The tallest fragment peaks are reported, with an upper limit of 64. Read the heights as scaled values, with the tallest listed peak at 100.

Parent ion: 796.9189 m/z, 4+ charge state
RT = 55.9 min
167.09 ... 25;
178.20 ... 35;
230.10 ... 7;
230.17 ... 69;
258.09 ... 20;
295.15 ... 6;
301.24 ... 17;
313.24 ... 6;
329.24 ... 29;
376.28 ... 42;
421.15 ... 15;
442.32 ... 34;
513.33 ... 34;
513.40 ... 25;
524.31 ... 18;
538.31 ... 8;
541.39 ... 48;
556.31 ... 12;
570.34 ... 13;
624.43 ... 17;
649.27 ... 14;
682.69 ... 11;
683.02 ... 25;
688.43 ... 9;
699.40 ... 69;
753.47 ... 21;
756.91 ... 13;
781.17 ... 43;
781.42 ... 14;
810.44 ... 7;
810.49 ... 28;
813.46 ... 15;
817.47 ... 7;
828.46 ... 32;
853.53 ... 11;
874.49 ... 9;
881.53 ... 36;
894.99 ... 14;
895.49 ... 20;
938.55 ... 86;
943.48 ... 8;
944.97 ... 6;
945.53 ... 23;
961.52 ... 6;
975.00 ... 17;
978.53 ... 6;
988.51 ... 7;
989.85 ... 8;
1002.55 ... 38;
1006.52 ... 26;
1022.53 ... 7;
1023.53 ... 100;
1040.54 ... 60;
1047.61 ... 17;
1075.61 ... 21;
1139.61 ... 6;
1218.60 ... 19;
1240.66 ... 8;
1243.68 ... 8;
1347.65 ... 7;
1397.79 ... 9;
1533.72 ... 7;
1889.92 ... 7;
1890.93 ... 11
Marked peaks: {"376.28": "y(1)", "513.33": "y(2)", "828.46": "y(4)", "943.48": "y(5)", "1040.54": "y(6)", "1397.79": "y(7)", "756.91": "y(8)++", "813.46": "y(9)++", "894.99": "y(10)++", "975.00": "y(11)++", "1023.53": "y(12)++", "682.69": "y(12)+++", "329.24": "b(1)", "442.32": "b(2)", "541.39": "b(3)", "688.43": "b(4)", "817.47": "b(5)", "874.49": "b(6)", "945.53": "b(7)", "1002.55": "b(8)", "1139.61": "b(9)", "810.44": "y(4)-H2O", "1022.53": "y(6)-H2O", "624.43": "b(4)-CH4SO", "753.47": "b(5)-CH4SO", "810.49": "b(6)-CH4SO", "881.53": "b(7)-CH4SO", "938.55": "b(8)-CH4SO", "1075.61": "b(9)-CH4SO", "301.24": "a(1)", "513.40": "a(3)", "230.10": "int. PC[+57.0215]-CO", "258.09": "int. PC[+57.0215]", "421.15": "int. PC[+57.0215]Y", "570.34": "int. DK[+229.1629]P", "649.27": "int. PC[+57.0215]YLD", "1006.52": "int. PC[+57.0215]YLDK[+229.1629]", "230.17": "tag ion", "683.02": "y(12)+++ 13C", "895.49": "y(10)++ 13C"}
Ranking:
1) [+229.1629]-VLVM[+15.9949]EGAGHPC[+57.0215]YLDK[+229.1629]PDEWHK[+229.1629] (99%)
Modifications: a TMT 6/10/11-plex tag on the N-terminus, oxidation on M4, carbamidomethylation on C11, a TMT 6/10/11-plex tag on K15 and a TMT 6/10/11-plex tag on K21
Molecular formula: C135[13C]12H225N32[15N]3O39S2
Precursor error: +0.3 ppm
Intensity explained: 74%
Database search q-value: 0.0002
Source protein: Putative protein-lysine deacylase ABHD14B (Abhd14b, Q8VCR7)
Organism: Mus musculus
Order not shown by the fragments: E18-W19

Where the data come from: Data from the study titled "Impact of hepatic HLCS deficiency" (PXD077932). Organism: Mus musculus. Conditions of this sample: run type: fraction series; material: liver; genotype: Hlcs floxed; time: 24 h fasted; tmt mix: eGFP-injected control and iCre-injected Hlcs liver knockout; fraction: 7. Peptides were generated by digestion with trypsin. The instrument was Orbitrap Fusion Lumos, and the fragmentation method was HCD.